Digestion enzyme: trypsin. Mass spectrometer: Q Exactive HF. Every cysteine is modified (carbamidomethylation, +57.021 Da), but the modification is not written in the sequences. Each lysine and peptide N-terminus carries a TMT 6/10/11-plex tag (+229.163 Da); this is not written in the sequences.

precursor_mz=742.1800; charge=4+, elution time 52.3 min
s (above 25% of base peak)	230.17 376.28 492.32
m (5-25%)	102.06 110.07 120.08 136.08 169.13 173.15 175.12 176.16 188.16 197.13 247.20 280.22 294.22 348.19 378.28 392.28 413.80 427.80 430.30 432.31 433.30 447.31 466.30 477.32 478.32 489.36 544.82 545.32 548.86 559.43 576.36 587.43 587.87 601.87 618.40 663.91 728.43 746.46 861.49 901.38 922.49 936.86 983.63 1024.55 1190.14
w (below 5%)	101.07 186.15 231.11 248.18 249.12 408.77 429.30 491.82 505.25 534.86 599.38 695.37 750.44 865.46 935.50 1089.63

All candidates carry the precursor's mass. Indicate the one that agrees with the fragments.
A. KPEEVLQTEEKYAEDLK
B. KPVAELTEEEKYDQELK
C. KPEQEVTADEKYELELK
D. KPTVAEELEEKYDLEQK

KPVAELTEEEKYDQELK, listed as B. Matched b and y fragment ions: 5 for A, 18 for B, 6 for C and 10 for D.

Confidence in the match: 0.99
Peaks accounted for:
whole tag: 230.17
y1: 376.28
b5++: 492.32
b1: 587.43
y4: 746.46
y2: 489.36
b6++: 548.86
b3++: 392.28
immonium Y: 136.08
b1++: 294.22
immonium E: 102.06
b4++: 427.80
y6: 1024.55
y3: 618.40
b9++: 728.43
a1: 559.43
y5: 861.49
b8++: 663.91
y16++: 1190.14
b5: 983.63
b7++: 599.38
immonium Q: 101.07
y11++: 935.50